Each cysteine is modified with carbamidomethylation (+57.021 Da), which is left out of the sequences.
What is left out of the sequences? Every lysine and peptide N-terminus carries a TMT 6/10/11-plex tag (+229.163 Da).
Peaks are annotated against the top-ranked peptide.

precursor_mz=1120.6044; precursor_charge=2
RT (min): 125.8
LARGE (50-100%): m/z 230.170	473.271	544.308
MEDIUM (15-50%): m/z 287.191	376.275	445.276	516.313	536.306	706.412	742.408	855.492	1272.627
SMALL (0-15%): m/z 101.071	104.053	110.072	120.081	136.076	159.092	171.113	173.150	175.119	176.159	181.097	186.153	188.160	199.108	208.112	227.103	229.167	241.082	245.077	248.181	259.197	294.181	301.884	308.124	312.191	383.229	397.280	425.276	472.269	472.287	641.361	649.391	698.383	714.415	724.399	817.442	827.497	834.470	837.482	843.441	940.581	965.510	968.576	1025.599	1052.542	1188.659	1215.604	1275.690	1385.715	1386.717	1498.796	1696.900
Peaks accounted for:
- y1 +K, 376.275
- y2 +C, 536.306
- y3 +L, 649.391
- y4 +G, 706.412
- y5 +Q, 834.470
- y6 +M, 965.510
- y7 +S, 1052.542
- y8 +Y, 1215.604
- y9 +G, 1272.627
- y10 +I, 1385.715
- y11 +L, 1498.796
- y13 +PT, 1696.900
- b1 +G, 287.191
- b2 +W, 473.271
- b3 +A, 544.308
- b4 +P, 641.361
- b5 +T, 742.408
- b6 +L, 855.492
- b7 +I, 968.576
- b8 +G, 1025.599
- b9 +Y, 1188.659
- b10 +S, 1275.690
- y5-NH3, 817.442
- b5-H2O, 724.399
- b6-H2O, 837.482
- a1, 259.197
- a2, 445.276
- a3, 516.313
- a5, 714.415
- a6, 827.497
- a7, 940.581
- IG internal, 171.113
- PT-H2O internal, 181.097
- PT internal, 199.108
- PTL-H2O internal, 294.181
- GYS internal, 308.124
- PTL internal, 312.191
- APTL internal, 383.229
- PTLI internal, 425.276
- imm Q, 101.071
- imm M, 104.053
- imm Y, 136.076
- imm W, 159.092
- tag ion, 230.170
- y10 M+1, 1386.717
Best hit: GWAPTLIGYSMQGLCK [99%]
Modifications: only the fixed ones; Species: Mus musculus; Order taken from the database: none

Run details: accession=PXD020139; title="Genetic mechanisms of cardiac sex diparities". Taxon: Mus musculus. Sample details: material: heart; mixed conditions: sexes and strains or genotypes in one TMT set; fraction: 3. Proteins were subjected to digestion with trypsin. Spectra were acquired by HCD fragmentation; the instrument was Q Exactive HF.